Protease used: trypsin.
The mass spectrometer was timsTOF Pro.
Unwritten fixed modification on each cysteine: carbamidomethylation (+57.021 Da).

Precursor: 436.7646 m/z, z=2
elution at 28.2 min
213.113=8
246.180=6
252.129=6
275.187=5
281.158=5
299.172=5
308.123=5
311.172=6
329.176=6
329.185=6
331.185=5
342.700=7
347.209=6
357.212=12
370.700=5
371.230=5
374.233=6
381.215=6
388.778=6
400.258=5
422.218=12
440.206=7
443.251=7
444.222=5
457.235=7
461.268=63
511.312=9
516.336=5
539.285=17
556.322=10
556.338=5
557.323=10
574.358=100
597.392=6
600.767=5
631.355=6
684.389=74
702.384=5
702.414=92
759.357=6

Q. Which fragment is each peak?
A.
246.180 → y(2)
374.233 → y(3)
461.268 → y(4)
574.358 → y(5)
702.414 → y(6)
299.172 → b(3)
357.212 → y(3)-NH3
556.338 → y(5)-H2O
557.323 → y(5)-NH3
342.700 → y(6)-H2O++
281.158 → b(3)-H2O

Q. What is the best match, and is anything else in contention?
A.
1. GIQLSQVK | 99%

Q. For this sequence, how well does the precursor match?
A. +2.2 ppm, based on a calculated m/z of 436.7636.

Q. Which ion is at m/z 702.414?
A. mz=702.414; ion=y(6); description=the last 6 residues (QLSQVK), charge 1+

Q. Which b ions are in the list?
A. b3.